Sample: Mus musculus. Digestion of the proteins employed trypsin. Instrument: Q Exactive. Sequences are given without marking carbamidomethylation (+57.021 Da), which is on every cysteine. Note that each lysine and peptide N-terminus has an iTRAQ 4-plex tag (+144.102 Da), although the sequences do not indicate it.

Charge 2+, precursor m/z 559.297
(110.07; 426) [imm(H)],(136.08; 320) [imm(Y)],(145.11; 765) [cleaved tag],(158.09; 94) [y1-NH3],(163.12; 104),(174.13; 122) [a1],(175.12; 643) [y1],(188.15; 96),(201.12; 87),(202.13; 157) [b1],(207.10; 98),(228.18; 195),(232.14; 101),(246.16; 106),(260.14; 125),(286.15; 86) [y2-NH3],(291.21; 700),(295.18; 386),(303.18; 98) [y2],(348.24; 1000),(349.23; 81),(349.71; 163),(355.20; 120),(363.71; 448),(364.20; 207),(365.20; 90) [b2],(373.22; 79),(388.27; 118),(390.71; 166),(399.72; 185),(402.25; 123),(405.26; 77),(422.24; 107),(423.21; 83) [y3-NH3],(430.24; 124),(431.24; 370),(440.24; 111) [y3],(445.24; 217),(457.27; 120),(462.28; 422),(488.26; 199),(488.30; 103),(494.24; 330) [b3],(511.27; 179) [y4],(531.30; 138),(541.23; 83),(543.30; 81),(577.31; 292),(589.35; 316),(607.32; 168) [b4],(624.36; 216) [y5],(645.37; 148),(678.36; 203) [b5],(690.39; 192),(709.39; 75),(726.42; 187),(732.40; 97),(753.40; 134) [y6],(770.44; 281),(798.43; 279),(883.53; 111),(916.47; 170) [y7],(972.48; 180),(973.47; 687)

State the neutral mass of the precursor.
1116.579 Da [(m/z − 1.00728) × 2].

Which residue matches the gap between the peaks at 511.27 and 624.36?
Gap of 113.09 observed, consistent with residue mass 113.08 for leucine or isoleucine (L/I).

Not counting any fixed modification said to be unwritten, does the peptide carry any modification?
No, none to report.

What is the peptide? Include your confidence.
GYELAHQR 0.99

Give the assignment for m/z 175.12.
The annotation at m/z 175.12 is y1, which stands for the last residue (R), charge 1+.

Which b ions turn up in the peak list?
b1, b2, b3, b4 and b5.

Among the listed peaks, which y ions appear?
y1, y2, y3, y4, y5, y6 and y7.